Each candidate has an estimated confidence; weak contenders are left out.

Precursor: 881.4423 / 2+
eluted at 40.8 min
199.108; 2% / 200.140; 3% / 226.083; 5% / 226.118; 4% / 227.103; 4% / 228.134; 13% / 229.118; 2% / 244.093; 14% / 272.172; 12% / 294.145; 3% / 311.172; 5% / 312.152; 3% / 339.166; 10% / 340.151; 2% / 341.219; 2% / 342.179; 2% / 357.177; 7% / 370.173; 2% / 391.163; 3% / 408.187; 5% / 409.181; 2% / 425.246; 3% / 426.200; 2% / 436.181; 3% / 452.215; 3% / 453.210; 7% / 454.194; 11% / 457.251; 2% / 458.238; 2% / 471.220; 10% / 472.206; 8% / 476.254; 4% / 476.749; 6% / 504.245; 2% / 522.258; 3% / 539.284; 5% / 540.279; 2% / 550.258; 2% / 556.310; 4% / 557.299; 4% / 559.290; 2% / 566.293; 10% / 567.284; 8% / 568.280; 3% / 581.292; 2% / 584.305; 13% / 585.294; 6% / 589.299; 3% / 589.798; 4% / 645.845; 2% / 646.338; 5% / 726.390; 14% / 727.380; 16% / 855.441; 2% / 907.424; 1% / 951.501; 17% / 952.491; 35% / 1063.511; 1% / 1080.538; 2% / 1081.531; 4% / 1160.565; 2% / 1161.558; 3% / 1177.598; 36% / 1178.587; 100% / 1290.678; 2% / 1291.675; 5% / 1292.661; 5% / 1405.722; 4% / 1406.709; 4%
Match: ENLNLPEPQPATGQ[Deamidated]PR (confidence 95%)
Mods: deamidation on Q14
Elemental formula: C75H120N22O27
Calculated monoisotopic mass: 1760.8693 Da
Explained intensity: 68%
Cleavages seen: 11 of 15
Species: Homo sapiens
Measured neutral mass: 1760.870 Da
Stretches of unproven order: E1-N2, P10-A11, G13-Q14, P15-R16
Annotation: y2 (272.172) | y4 (458.238) | y5 (559.290) | y7 (727.380) | y8 (855.441) | y9 (952.491) | y9++ (476.749) | y10 (1081.531) | y11 (1178.587) | y11++ (589.798) | y12 (1291.675) | y12++ (646.338) | y13 (1405.722) | b2 (244.093) | b3 (357.177) | b4 (471.220) | b5 (584.305) | y10-H2O (1063.511) | y11-H2O (1160.565) | y11-NH3 (1161.558) | y11-NH3++ (581.292) | b2-H2O (226.083) | b3-H2O (339.166) | b3-NH3 (340.151) | b4-H2O (453.210) | b4-NH3 (454.194) | b5-H2O (566.293) | b5-NH3 (567.284) | a5 (556.310) | int PE-CO (199.108) | int NL-CO (200.140) | int PQ (226.118) | int PE (227.103) | int NL (228.134) | int LNL (341.219) | int NLN (342.179) | int PEPQ (452.215)

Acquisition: Sample from Homo sapiens. The proteins underwent trypsin digestion. The data were collected using HCD fragmentation.